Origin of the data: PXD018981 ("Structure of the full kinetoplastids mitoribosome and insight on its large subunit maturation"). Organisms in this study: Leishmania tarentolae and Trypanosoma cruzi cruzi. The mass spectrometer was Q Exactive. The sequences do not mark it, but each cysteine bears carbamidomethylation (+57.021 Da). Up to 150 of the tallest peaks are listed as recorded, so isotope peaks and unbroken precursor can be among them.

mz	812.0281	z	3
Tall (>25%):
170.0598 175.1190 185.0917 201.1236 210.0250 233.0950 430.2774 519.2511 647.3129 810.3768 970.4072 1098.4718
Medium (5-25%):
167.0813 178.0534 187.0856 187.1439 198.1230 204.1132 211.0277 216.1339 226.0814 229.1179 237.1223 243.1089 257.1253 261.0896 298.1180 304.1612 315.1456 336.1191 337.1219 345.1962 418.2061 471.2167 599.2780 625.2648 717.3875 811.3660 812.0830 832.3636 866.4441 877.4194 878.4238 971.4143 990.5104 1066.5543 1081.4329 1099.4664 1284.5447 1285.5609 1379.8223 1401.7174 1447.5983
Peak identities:
175.1190 y1
201.1236 a2
229.1179 b2
243.1089 internal-NQ
257.1253 internal-QQ
304.1612 y2
315.1456 internal-WQ
418.2061 y3
471.2167 b4
519.2511 y4
599.2780 b5
647.3129 y5
810.3768 y6
970.4072 y7
971.4143 y7 iso1
1081.4329 y8-NH3
1098.4718 y8
1099.4664 y8 iso1
1284.5447 y9
1285.5609 y9 iso1
1447.5983 y10
Putative peptide: DLNQQLSSTYWQCYQTNER 0.99
Modified residues: only the fixed ones
Molecular formula: C103H152N30O37S
Theoretical neutral mass: 2433.0655 Da
Mass error: -1.3 ppm
Backbone bonds with an ion: 13 of 18
Observed mass: 2433.062 Da
Stretches of unproven order: D1-L2, N3-Q4, L6-T9